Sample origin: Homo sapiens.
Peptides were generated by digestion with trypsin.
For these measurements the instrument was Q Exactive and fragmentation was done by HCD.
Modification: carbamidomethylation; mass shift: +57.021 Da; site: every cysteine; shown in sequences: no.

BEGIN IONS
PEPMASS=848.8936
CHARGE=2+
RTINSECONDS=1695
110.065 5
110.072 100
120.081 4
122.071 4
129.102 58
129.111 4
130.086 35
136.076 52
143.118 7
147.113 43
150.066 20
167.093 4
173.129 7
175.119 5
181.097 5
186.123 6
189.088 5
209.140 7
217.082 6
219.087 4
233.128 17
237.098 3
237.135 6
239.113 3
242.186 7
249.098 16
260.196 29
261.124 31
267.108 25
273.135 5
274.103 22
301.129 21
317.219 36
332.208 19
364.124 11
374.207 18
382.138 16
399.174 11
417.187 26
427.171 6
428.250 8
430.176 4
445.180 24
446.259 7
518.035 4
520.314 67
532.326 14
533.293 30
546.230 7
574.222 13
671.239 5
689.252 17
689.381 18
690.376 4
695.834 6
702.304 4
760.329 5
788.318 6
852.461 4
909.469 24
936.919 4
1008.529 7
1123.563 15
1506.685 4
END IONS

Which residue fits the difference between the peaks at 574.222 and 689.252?
That is a gap of 115.030, so it matches aspartate (D) (residue mass 115.027).

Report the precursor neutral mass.
Computed: 1695.773 Da. Method: (m/z − 1.00728) × 2.

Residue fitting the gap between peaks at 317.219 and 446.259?
Between the peaks lies a gap of 129.040, matching glutamate (E), for which the residue mass is 129.043.

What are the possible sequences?
GSYHEDVGYGVSEGLK, near certain

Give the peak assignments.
{"110.072": "imm. H", "129.102": "y1-H2O", "136.076": "imm. Y", "147.113": "y1", "317.219": "y3", "130.086": "y1-NH3", "533.293": "y5", "260.196": "y2", "417.187": "a4", "267.108": "HE internal", "445.180": "b4", "909.469": "y9", "274.103": "SEG internal", "301.129": "YH internal", "689.381": "y7", "689.252": "b6", "249.098": "HE-H2O internal", "1123.563": "y11", "574.222": "b5", "428.250": "y4-H2O", "546.230": "a5", "1008.529": "y10", "242.186": "y2-H2O", "446.259": "y4", "427.171": "b4-H2O", "788.318": "b7", "217.082": "SE internal", "273.135": "YH-CO internal", "189.088": "SE-CO internal", "671.239": "b6-H2O", "760.329": "a7", "239.113": "HE-CO internal"}

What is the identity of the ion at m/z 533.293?
m/z 533.293, ion y5, the last 5 residues (SEGLK), charge 1+.

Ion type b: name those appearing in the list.
b4, b5, b6 and b7.

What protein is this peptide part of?
DNA repair protein RAD52 homolog (RAD52, P43351), residues 118 to 133.

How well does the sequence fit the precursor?
From the calculated m/z, 848.8943, an error of -0.8 ppm follows.